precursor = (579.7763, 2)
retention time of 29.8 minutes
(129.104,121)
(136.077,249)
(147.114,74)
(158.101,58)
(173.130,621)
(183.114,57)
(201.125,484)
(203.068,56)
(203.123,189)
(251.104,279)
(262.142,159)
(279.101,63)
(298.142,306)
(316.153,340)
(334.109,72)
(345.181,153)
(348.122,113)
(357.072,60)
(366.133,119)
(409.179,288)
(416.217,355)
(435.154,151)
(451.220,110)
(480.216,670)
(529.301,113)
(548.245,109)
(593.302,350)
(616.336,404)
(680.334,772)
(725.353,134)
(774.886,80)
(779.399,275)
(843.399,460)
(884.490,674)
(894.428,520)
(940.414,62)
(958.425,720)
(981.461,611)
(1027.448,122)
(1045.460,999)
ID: ISDYSIAM(ox)DK, near certain, 99%
Chemical formula: C49H79N11O19S
Theoretical neutral mass: 1157.5274 Da
Taxon: Homo sapiens
Observed mass: 1157.538 Da
Peak assignments: y1 +K = 147.114 | y2 +D = 262.142 | y3 +M(ox) = 409.179 | y4 +A = 480.216 | y5 +I = 593.302 | y6 +S = 680.334 | y7 +Y = 843.399 | y8 +D = 958.425 | y9 +S = 1045.460 | b2 +IS = 201.125 | b3 +D = 316.153 | y1-H2O = 129.104 | y3-CH4SO = 345.181 | y4-CH4SO = 416.217 | y5-CH4SO = 529.301 | y6-CH4SO = 616.336 | y7-CH4SO = 779.399 | y8-CH4SO = 894.428 | y8-H2O = 940.414 | y9-CH4SO = 981.461 | y9-H2O = 1027.448 | b2-H2O = 183.114 | b3-H2O = 298.142 | b5-H2O = 548.245 | a2 = 173.130 | SD internal = 203.068 | YS internal = 251.104 | DY internal = 279.101 | AM(ox)D internal = 334.109 | SDY-H2O internal = 348.122 | SDY internal = 366.133 | Imm-Y = 136.077

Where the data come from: The sample originates from Homo sapiens. Fragmentation mode: HCD.